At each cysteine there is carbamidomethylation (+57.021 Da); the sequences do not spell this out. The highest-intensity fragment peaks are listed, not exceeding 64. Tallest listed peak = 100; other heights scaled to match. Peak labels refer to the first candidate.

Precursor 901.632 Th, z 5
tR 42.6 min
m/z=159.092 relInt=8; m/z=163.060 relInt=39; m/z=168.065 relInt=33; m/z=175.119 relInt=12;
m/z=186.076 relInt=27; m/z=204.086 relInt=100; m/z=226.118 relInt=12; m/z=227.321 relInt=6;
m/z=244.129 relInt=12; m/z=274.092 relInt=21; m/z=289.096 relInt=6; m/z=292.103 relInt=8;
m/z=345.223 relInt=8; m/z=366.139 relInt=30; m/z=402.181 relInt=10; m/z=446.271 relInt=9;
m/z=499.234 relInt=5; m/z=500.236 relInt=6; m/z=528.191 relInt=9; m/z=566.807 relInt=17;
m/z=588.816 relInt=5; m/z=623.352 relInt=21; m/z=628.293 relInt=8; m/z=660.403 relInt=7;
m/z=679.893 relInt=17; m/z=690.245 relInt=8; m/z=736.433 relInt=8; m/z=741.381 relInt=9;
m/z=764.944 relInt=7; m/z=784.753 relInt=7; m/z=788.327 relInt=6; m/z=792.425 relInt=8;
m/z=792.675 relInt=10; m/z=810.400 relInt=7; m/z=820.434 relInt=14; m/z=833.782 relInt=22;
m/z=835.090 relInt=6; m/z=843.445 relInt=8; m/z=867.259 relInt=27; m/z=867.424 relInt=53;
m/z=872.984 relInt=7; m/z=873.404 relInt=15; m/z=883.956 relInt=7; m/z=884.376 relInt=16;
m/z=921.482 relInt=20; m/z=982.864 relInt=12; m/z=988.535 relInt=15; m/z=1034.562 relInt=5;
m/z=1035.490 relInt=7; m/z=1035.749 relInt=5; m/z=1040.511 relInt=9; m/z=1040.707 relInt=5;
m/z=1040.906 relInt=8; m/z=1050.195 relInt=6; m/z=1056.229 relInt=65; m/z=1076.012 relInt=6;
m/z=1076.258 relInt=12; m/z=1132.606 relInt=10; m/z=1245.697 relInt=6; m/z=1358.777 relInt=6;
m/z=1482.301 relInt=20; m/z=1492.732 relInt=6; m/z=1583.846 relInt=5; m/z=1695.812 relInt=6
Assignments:
175.12  y1 +R
345.22  y3 +GL
446.27  y4 +T
660.40  y6 +TL
820.43  y7 +C
921.48  y8 +T
1034.56  y9 +L
1492.73  y14
1132.61  b10
566.81  b10^2+
1245.70  b11 +L
623.35  b11^2+
1358.78  b12 +L
679.89  b12^2+
736.43  b13^2+ +L
764.94  b14^2+ +G
872.98  b16^2+ +SE
168.07  HexNAc-2H2O oxonium
186.08  HexNAc-H2O oxonium
204.09  HexNAc oxonium
366.14  HexHexNAc oxonium
528.19  Hex2HexNAc oxonium
792.43  Y1^4+
988.54  Y0^3+
1056.23  Y1^3+
1482.30  Y0^2+
1583.85  Y1^2+
792.68  Y1^4+ isotope
Top candidate: LSLHRPALEDLLLGSEANLTCTLTGLR with an N-glycan of about 1541 Da, composition not settled (0.90)
Neutral mass: 4503.124 Da

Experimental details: Sample conditions: material: plasma. Protein digestion was performed with trypsin. Dissociation method: HCD.